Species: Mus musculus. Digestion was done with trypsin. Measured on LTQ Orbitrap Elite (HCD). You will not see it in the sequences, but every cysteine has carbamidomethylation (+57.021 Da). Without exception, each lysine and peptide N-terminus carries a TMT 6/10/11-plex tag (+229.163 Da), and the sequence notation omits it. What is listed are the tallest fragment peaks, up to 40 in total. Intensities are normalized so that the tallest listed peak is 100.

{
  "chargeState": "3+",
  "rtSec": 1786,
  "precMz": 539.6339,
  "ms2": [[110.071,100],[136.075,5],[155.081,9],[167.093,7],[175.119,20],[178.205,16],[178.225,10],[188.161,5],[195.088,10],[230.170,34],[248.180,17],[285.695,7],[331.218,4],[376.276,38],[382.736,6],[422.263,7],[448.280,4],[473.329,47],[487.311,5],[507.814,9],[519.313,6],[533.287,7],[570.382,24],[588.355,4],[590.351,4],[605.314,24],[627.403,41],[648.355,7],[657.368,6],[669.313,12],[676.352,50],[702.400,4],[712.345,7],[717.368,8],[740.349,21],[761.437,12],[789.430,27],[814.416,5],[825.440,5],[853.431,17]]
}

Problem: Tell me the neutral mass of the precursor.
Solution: 1615.880 Da, from (m/z − 1.00728) × 3.

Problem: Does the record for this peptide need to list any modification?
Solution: Yes, list oxidation on M1.

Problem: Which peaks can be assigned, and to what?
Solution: 110.071 (imm H); 136.075 (imm Y); 155.081 (internal GP); 167.093 (internal HG-CO); 195.088 (internal HG); 230.170 (whole tag); 285.695 (y3++); 376.276 (y1+); 382.736 (y5++); 473.329 (y2+); 570.382 (y3+); 605.314 (b3-CH4SO+); 627.403 (y4+); 669.313 (b3+); 676.352 (b4-CH4SO+); 740.349 (b4+); 789.430 (b5-CH4SO+); 825.440 (a5+); 853.431 (b5+)

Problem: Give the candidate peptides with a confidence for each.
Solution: M(ox)YEALHGPPK, firm

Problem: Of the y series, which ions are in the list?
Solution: y1, y2, y3, y4 and y5.

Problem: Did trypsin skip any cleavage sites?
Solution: No site was missed.

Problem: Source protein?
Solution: Adenylosuccinate synthetase isozyme 1 (Adss1, P28650), residues 239 to 248.